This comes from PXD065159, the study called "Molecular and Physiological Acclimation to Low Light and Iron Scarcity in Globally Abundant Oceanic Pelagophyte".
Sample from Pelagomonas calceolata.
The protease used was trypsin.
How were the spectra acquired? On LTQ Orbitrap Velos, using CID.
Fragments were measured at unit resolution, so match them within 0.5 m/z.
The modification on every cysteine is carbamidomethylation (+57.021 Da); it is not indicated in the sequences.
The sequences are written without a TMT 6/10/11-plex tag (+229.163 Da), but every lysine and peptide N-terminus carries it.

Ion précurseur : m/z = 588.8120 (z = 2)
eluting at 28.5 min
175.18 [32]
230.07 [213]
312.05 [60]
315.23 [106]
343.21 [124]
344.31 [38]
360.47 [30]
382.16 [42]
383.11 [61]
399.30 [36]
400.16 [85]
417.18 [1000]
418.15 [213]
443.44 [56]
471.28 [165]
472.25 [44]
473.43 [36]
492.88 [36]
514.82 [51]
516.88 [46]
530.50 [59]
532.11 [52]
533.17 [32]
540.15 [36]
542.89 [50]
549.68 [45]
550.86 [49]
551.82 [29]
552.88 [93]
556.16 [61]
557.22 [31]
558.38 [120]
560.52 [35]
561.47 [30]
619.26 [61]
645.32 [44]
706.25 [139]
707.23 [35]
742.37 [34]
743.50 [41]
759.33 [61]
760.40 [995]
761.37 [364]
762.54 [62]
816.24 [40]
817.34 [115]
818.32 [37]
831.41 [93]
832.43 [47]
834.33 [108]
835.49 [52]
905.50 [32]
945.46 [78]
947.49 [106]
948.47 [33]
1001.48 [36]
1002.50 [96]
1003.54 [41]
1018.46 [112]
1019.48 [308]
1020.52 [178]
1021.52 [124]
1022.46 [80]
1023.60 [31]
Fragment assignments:
  175.18 y1 +R
  417.18 y4 +ANG
  619.26 y6 +SD
  706.25 y7 +S
  834.33 y8 +Q
  343.21 b1 +L
  471.28 b2 +Q
  558.38 b3 +S
  645.32 b4 +S
  760.40 b5 +D
  831.41 b6 +A
  945.46 b7 +N
  1002.50 b8 +G
  400.16 y4-NH3
  816.24 y8-H2O
  817.34 y8-NH3
  742.37 b5-H2O
  315.23 a1
  418.15 y4 isotope
  472.25 b2 isotope
  707.23 y7 isotope
  761.37 b5 isotope
  818.32 y8-NH3 isotope
  832.43 b6 isotope
  835.49 y8 isotope
  1003.54 b8 isotope
Candidate: LQSSDANGR (prob. 99%)
Modifications: only the fixed ones
Share of listed intensity explained: 63%
Bonds covered: 8 of 8
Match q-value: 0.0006
Organism: Pelagomonas calceolata
Residues whose order the peaks leave open: none